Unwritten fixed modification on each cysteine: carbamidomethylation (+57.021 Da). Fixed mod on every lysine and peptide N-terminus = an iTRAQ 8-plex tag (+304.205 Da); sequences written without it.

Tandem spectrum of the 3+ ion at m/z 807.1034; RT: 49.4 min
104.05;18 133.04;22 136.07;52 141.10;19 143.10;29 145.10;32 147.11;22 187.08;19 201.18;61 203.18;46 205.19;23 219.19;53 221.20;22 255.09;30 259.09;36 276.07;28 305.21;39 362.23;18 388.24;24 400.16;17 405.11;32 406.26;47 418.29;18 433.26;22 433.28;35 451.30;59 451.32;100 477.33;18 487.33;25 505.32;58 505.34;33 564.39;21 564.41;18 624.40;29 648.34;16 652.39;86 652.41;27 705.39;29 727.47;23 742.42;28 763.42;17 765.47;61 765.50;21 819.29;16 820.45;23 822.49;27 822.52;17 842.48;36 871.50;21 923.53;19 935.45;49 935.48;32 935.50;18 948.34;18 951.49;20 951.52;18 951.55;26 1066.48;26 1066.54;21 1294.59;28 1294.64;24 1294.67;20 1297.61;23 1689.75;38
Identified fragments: 104.05 [Imm-M], 136.07 [Imm-Y], 305.21 [tag ion], 433.28 [b1], 451.32 [y1], 564.41 [y2], 727.47 [y3], 820.45 [b5], 842.48 [y4], 935.48 [b6], 1294.64 [b9]
Best hit: QTNTADMLDLAVDYIK
Confidence in the match: 99%
Modifications: only the fixed ones; Precursor error: -1.7 ppm; Cleavages seen: 8 of 15; Residues whose order the peaks leave open: T2-A5, M7-D9, L10-V12

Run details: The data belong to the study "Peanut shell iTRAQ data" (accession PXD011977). The sample analysed here came from Arachis hypogaea. Sample conditions: run type: fraction series; material: shell; extract: high-pH reversed-phase peptide fraction; itraq channels: mixed treatment conditions. Proteolysis: trypsin. Tandem mass spectra were obtained on TripleTOF 5600.